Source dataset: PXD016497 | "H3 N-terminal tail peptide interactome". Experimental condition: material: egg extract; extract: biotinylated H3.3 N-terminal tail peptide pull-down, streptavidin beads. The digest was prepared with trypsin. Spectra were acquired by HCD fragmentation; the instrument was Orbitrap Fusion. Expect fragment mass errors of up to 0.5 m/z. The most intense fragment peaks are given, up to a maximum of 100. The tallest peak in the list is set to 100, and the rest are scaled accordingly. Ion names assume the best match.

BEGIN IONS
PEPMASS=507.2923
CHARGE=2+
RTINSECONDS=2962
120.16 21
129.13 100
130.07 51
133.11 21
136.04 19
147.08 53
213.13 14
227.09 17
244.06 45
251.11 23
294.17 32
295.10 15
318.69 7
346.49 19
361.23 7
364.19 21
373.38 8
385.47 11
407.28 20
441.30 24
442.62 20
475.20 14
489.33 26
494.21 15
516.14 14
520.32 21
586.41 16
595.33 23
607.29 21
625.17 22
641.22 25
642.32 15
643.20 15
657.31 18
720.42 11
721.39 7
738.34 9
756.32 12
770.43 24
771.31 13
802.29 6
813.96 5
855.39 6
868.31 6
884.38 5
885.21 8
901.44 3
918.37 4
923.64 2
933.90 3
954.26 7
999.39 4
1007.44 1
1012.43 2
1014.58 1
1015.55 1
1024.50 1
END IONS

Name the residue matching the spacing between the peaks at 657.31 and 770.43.
The gap is 113.12, which matches leucine or isoleucine (L/I), residue mass 113.08.

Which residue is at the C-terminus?
K, that is, lysine.

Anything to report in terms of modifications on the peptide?
Negative.

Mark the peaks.
147.08 y1 +K | 294.17 y2 +F | 407.28 y3 +L | 520.32 y4 +L | 657.31 y5 +H | 770.43 y6 +L | 244.06 b2 +DQ | 494.21 b4 +LH | 607.29 b5 +L | 720.42 b6 +L | 129.13 y1-H2O | 227.09 b2-NH3 | 120.16 immonium F | 771.31 y6 iso1

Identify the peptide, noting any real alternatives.
DQLHLLFK
Confidence: 0.99
Runners-up: n/a

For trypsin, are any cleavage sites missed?
None.

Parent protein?
Prenylcysteine oxidase 1 (pcyox1.L, A0A1L8H1E6), residues 413 to 420.